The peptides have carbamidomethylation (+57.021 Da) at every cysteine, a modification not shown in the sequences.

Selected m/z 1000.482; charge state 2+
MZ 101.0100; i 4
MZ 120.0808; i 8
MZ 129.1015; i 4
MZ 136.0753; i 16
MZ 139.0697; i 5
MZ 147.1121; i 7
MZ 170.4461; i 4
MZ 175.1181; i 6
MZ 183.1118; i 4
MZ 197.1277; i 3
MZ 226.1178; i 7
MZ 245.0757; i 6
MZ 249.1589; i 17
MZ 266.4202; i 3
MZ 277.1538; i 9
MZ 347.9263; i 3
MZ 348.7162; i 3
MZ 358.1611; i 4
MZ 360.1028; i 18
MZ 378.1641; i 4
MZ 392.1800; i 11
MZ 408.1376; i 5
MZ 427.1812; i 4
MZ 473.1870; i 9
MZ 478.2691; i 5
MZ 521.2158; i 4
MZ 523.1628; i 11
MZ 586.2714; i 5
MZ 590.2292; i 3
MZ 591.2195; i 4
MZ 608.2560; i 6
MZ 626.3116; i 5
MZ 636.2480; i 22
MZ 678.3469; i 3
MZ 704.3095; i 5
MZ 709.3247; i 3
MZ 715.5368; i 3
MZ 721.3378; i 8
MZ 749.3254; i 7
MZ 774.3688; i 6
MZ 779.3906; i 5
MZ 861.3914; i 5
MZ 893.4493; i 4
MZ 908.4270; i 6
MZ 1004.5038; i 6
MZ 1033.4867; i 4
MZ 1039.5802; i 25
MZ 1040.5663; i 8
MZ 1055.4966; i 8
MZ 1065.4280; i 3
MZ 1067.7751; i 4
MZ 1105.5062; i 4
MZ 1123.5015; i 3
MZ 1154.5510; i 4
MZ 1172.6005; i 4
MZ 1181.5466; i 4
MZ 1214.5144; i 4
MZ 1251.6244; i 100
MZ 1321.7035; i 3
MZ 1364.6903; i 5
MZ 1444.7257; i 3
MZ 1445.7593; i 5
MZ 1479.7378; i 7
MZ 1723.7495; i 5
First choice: LYDEDIPVFETAESMLK
Assignment confidence: very strong, 99%
Cleavages seen: 11 of 16
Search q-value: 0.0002
Protein match: Prenylcysteine lyase domain-containing protein (AXG93_1054s1460, A0A176WMJ2)
Position in protein: 164-180
Organism: Marchantia polymorpha
Precursor neutral mass: 1998.949 Da
Marked peaks: {"y1": 147.1121, "y4": 478.2691, "y6": 678.3469, "y7": 779.3906, "y8": 908.4270, "y9": 1055.4966, "y11": 1251.6244, "y11^2": 626.3116, "y12": 1364.6903, "y13": 1479.7378, "b2": 277.1538, "b3": 392.1800, "b4": 521.2158, "b5": 636.2480, "b6": 749.3254, "y1-18": 129.1015, "a2": 249.1589, "a5": 608.2560, "a6": 721.3378, "int PV": 197.1277, "int DE": 245.0757, "int EDI": 358.1611, "int DED": 360.1028, "int FET": 378.1641, "int YDE": 408.1376, "int DEDI": 473.1870, "int YDED": 523.1628, "imm F": 120.0808, "imm Y": 136.0753}

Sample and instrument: The origin of the sample is Marchantia polymorpha. The sample was digested using trypsin. Instrument = Q Exactive Plus; fragmentation = HCD.